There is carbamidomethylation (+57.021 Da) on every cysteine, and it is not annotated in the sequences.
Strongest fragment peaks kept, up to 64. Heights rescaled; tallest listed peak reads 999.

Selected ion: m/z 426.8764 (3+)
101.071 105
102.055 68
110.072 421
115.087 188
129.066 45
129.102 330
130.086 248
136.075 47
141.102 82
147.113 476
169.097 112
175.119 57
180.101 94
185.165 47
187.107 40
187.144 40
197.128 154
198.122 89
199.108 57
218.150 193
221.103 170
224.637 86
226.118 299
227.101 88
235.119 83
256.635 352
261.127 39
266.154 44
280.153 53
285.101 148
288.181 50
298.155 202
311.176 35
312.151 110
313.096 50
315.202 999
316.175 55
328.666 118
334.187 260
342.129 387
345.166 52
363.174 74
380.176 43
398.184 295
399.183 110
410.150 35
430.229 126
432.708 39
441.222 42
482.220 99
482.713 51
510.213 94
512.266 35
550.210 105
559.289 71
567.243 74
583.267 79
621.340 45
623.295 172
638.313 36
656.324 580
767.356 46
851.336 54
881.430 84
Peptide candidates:
* LM(ox)HPQPEDPAK, 99%
Modified residues: oxidation on M2 | Molecular formula: C55H87N15O18S | Calculated mass: 1277.6074 Da | Matched intensity: 75% | Backbone bonds with an ion: 8 of 10 | Protein's organism: Mus musculus
Peak annotations: imm Q at 101.071, imm E at 102.055, imm H at 110.072, y1-H2O at 129.102, y1-NH3 at 130.086, internal-PA-CO at 141.102, y1 at 147.113, internal-PA at 169.097, b2-CH4SO at 197.128, internal-PQ-CO at 198.122, internal-PE-CO at 199.108, y2 at 218.150, internal-PQ at 226.118, internal-PE at 227.101, internal-HP at 235.119, b2 at 261.127, internal-M(ox)H at 285.101, b5²⁺ at 312.151, y3 at 315.202, y6²⁺ at 328.666, b3-CH4SO at 334.187, internal-PED at 342.129, internal-HPQ at 363.174, b3-H2O at 380.176, b3 at 398.184, y4 at 430.229, y8-NH3²⁺ at 432.708, y8²⁺ at 441.222, b8²⁺ at 482.713, internal-M(ox)HPQ at 510.213, internal-PQPED at 567.243, y10²⁺ at 583.267, b5 at 623.295, y6-H2O at 638.313, y6 at 656.324, y7-NH3 at 767.356, y8 at 881.430

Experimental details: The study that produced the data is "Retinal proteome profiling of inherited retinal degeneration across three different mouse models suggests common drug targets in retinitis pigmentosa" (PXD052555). Organism(s): Mus musculus. Sample conditions: material: retina; genotype: wild type; health: healthy; time: postnatal day 38; setting: dark rearing to postnatal day 28, then cyclic light rearing for 9 days; sex: male. Digestion was done with trypsin. Fragmentation: HCD; instrument: Q Exactive.